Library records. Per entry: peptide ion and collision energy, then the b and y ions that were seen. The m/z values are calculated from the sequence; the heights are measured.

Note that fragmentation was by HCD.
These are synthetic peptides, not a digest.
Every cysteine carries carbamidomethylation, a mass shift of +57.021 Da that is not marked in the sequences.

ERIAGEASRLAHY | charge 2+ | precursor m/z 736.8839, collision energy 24
(286.151 1190) <b2>,
(319.140 1190) <y2>,
(390.177 238) <y3>,
(399.235 476) <b3>,
(485.757 476) <b9++>,
(503.261 476) <y4>,
(577.817 952) <b11++>,
(646.347 10000) <b12++>,
(656.336 1190) <b6>,
(672.363 9287) <y12++>,
(727.373 238) <b7>,
(817.432 1190) <y7>,
(1003.496 238) <y9>,
(1074.533 714) <y10>,
(1187.617 1190) <y11>

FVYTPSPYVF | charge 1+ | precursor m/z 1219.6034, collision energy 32
(166.086 300) <y1>,
(247.144 5898) <b2>,
(265.155 2200) <y2>,
(410.207 2700) <b3>,
(428.218 600) <y3>,
(511.255 2100) <b4>,
(525.271 10000) <y4>,
(608.308 300) <b5>,
(612.303 1300) <y5>,
(695.340 200) <b6>,
(709.356 4099) <y6>,
(792.393 400) <b7>,
(810.403 1000) <y7>,
(955.456 300) <b8>

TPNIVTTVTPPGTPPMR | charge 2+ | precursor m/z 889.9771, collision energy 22
(175.119 200) <y1>,
(199.108 300) <b2>,
(313.151 500) <b3>,
(426.235 2900) <b4>,
(500.265 2000) <y4>,
(525.303 3101) <b5>,
(601.313 200) <y5>,
(626.351 1300) <b6>,
(658.334 100) <y6>,
(727.398 600) <b7>,
(755.387 400) <y7>,
(790.927 200) <y15++>,
(826.467 2200) <b8>,
(839.453 400) <y16++>,
(852.440 10000) <y8>,
(927.515 3601) <b9>,
(953.487 8198) <y9>,
(1052.556 2000) <y10>,
(1153.603 2200) <y11>,
(1254.651 5000) <y12>,
(1279.689 900) <b13>,
(1353.719 3000) <y13>,
(1466.804 400) <y14>,
(1580.846 300) <y15>

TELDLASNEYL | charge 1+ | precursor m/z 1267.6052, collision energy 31
(132.102 400) <y1>,
(231.098 7900) <b2>,
(295.165 1200) <y2>,
(344.182 2700) <b3>,
(459.209 10000) <b4>,
(572.293 3301) <b5>,
(643.330 3501) <b6>,
(730.362 1300) <b7>,
(973.447 4099) <b9>

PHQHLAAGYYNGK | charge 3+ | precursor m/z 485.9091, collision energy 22
(147.113 300) <y1>,
(204.134 300) <y2>,
(235.119 1801) <b2>,
(250.622 1400) <b4++>,
(307.164 8398) <b5++>,
(318.177 400) <y3>,
(342.682 10000) <b6++>,
(363.178 300) <b3>,
(378.201 4700) <b7++>,
(386.685 400) <y7++>,
(406.712 1600) <b8++>,
(422.203 300) <y8++>,
(478.745 800) <y9++>,
(481.241 1400) <y4>,
(488.243 800) <b9++>,
(500.236 5000) <b4>,
(611.304 1400) <y11++>,
(613.320 800) <b5>,
(644.304 1200) <y5>,
(679.834 3401) <y12++>,
(684.358 300) <b6>,
(701.325 5098) <y6>,
(772.362 8398) <y7>,
(843.400 6201) <y8>,
(956.484 900) <y9>

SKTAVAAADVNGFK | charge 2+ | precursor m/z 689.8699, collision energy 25
(147.113 1875) <y1>,
(216.134 6250) <b2>,
(317.182 625) <b3>,
(351.203 625) <y3>,
(388.219 1562) <b4>,
(465.246 938) <y4>,
(487.287 3750) <b5>,
(558.325 2188) <b6>,
(564.314 1250) <y5>,
(629.362 938) <b7>,
(679.341 625) <y6>,
(750.378 2188) <y7>,
(821.415 5312) <y8>,
(892.452 10000) <y9>,
(991.521 4688) <y10>,
(1062.558 4062) <y11>,
(1163.605 7500) <y12>

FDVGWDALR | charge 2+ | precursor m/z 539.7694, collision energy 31
(175.119 1200) <y1>,
(263.103 6299) <b2>,
(288.203 400) <y2>,
(330.677 300) <y5++>,
(359.240 1500) <y3>,
(362.171 500) <b3>,
(408.722 600) <y7++>,
(419.193 300) <b4>,
(474.267 2400) <y4>,
(605.272 100) <b5>,
(660.346 2500) <y5>,
(717.368 10000) <y6>,
(816.436 5000) <y7>,
(931.463 2300) <y8>

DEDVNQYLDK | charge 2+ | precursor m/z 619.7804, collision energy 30
(147.113 1899) <y1>,
(245.077 9102) <b2>,
(262.140 3301) <y2>,
(360.104 10000) <b3>,
(375.224 2200) <y3>,
(459.172 800) <b4>,
(538.287 3401) <y4>,
(573.215 200) <b5>,
(666.346 1700) <y5>,
(701.274 500) <b6>,
(780.389 9800) <y6>,
(864.337 100) <b7>,
(879.457 3799) <y7>,
(994.484 9502) <y8>

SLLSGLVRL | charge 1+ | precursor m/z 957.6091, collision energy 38
(201.123 10000) <b2>,
(288.203 2400) <y2>,
(314.207 3101) <b3>,
(387.271 1300) <y3>,
(401.239 700) <b4>,
(458.261 5098) <b5>,
(557.377 800) <y5>,
(571.345 3799) <b6>,
(644.409 1500) <y6>,
(670.413 800) <b7>,
(826.515 3799) <b8>

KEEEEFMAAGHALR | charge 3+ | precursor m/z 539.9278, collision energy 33
(175.119 6962) <y1>,
(248.653 5000) <y4++>,
(258.145 893) <b2>,
(277.164 3749) <y5++>,
(288.203 1607) <y2>,
(312.682 3749) <y6++>,
(348.201 2857) <y7++>,
(359.240 5000) <y3>,
(387.187 714) <b3>,
(413.721 1607) <y8++>,
(487.255 714) <y9++>,
(496.299 3036) <y4>,
(516.230 714) <b4>,
(551.777 357) <y10++>,
(553.320 9643) <y5>,
(616.298 714) <y11++>,
(624.358 9817) <y6>,
(645.273 3391) <b5>,
(680.819 536) <y12++>,
(695.395 10000) <y7>,
(792.341 5000) <b6>,
(826.435 4285) <y8>,
(923.382 1429) <b7>,
(973.504 1250) <y9>,
(994.419 893) <b8>,
(1102.546 536) <y10>

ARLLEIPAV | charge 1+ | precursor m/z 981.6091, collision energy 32
(228.146 930) <b2>,
(286.176 2559) <y3>,
(341.230 581) <b3>,
(399.260 814) <y4>,
(454.314 698) <b4>,
(583.356 10000) <b5>,
(696.440 4534) <b6>,
(793.493 233) <b7>,
(864.530 930) <b8>,
(910.572 233) <y8>

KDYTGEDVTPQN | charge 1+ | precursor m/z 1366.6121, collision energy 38
(244.129 7646) <b2>,
(261.119 2206) <y2>,
(358.172 8970) <y3>,
(407.193 4854) <b3>,
(459.220 2646) <y4>,
(508.240 2942) <b4>,
(694.304 6914) <b6>,
(809.331 10000) <b7>,
(908.400 3088) <b8>,
(1009.447 1471) <b9>

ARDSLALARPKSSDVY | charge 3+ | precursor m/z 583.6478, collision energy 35
(182.081 2300) <y1>,
(228.146 200) <b2>,
(281.150 400) <y2>,
(343.172 300) <b3>,
(430.204 400) <b4>,
(477.778 1100) <b9++>,
(543.289 700) <b5>,
(568.309 100) <y10++>,
(590.352 700) <b11++>,
(614.326 1500) <b6>,
(633.867 200) <b12++>,
(677.383 600) <b13++>,
(727.410 300) <b7>,
(734.897 10000) <b14++>,
(784.431 700) <b15++>,
(798.447 100) <b8>,
(954.548 100) <b9>

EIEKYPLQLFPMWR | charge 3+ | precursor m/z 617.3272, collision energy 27
(175.119 300) <y1>,
(243.134 400) <b2>,
(295.149 1899) <y4++>,
(361.198 200) <y2>,
(368.684 800) <y5++>,
(380.697 200) <b6++>,
(500.271 100) <b4>,
(501.269 600) <b8++>,
(557.811 300) <b9++>,
(589.292 10000) <y4>,
(594.323 200) <y9++>,
(631.345 300) <b10++>,
(663.335 300) <b5>,
(675.855 300) <y10++>,
(736.360 3401) <y5>,
(739.902 300) <y11++>,
(804.424 1300) <y12++>,
(849.444 2900) <y6>,
(873.472 600) <b7>,
(977.503 800) <y7>,
(1001.530 800) <b8>,
(1114.614 500) <b9>,
(1187.639 300) <y9>